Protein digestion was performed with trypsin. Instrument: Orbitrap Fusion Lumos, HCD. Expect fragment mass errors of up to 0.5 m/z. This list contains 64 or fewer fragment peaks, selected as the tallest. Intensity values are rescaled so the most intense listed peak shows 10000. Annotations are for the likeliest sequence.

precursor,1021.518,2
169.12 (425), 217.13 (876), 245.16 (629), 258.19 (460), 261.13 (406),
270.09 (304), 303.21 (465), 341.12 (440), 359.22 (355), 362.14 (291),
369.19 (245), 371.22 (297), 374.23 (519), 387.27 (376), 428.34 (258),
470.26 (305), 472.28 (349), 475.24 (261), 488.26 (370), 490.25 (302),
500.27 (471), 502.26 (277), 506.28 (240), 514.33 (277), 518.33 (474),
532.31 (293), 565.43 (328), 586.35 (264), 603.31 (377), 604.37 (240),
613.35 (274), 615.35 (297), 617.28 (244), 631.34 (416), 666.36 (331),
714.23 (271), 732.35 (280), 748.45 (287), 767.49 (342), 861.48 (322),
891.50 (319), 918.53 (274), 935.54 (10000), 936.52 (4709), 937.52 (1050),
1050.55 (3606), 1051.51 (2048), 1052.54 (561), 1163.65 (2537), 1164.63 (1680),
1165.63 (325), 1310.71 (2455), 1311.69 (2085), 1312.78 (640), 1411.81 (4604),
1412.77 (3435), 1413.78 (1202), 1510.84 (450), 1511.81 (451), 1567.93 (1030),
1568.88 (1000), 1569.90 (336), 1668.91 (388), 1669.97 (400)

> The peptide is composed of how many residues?
Peptide length = 19 residues.

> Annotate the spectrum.
y3 +GAR 303.21, y5 +YV 565.43, y6 +T 666.36, y7 +T 767.49, y9 +PA 935.54, y10 +D 1050.55, y11 +I 1163.65, y12 +F 1310.71, y13 +T 1411.81, y14 +V 1510.84, y15 +G 1567.93, y16 +T 1668.91, b2 +LM 245.16, b3 +E 374.23, b4 +T 475.24, b5 +G 532.31, b6 +V 631.34, b7 +T 732.35, y9-NH3 918.53, b5-H2O 514.33, b6-H2O 613.35, b8-H2O 861.48, a2 217.13, a6 603.31, y9 M+1 936.52, y10 M+1 1051.51, y11 M+1 1164.63, y12 M+1 1311.69, y13 M+1 1412.77, y14 M+1 1511.81, y15 M+1 1568.88, y16 M+1 1669.97

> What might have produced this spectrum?
LMETGVTFIDPATTYVGAR
Confidence in the match: very high

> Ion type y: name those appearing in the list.
y3, y5, y6, y7, y9, y10, y11, y12, y13, y14, y15 and y16.